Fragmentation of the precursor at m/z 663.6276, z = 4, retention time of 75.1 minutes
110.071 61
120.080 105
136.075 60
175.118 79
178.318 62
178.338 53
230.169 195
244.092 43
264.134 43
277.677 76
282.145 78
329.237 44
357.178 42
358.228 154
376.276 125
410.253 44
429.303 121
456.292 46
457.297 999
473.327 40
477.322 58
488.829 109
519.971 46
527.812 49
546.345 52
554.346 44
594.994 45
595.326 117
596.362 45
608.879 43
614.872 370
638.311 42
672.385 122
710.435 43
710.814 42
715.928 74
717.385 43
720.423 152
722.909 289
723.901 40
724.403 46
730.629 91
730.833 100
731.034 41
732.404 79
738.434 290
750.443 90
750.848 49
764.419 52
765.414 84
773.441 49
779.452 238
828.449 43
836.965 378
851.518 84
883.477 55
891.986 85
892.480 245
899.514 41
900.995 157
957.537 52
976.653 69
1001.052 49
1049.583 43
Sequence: [TMT6plex]-GAVPPSIQDLTDHDLFAIK[TMT6plex]R, confident
Precursor mass error: -1.3 ppm
Share of listed intensity explained: 74%
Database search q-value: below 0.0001
Taxon: Homo sapiens
Ion assignments:
110.071: immonium H
120.080: immonium F
175.118: y1
230.169: intact tag
244.092: int QD
264.134: int PPS-H2O
282.145: int PPS
357.178: int IQD
358.228: b2
410.253: y8(3+)
429.303: a3
457.297: b3
488.829: y6(2+)
519.971: y11(3+)
546.345: y7(2+)
554.346: b4
614.872: y8(2+)
638.311: int PPSIQD
672.385: y9(2+)
710.435: a6
720.423: b6-H2O
722.909: y10(2+)
732.404: y17(3+)
738.434: b6
779.452: y11(2+)
828.449: y12-NH3(2+)
836.965: y12(2+)
851.518: b7
891.986: y13-H2O(2+)
892.480: y13-NH3(2+)
900.995: y13(2+)
957.537: y14(2+)
976.653: y6
1001.052: y15(2+)
1049.583: y16(2+)

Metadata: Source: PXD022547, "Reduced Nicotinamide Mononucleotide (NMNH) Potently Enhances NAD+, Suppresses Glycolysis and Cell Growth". The sample comes from Homo sapiens. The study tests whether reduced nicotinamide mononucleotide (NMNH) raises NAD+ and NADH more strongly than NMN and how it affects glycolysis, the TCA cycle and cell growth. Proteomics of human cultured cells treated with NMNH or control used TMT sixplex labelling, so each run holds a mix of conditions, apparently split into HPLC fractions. The protease used was trypsin. Fragment spectra were generated by HCD and measured on Orbitrap Fusion Lumos.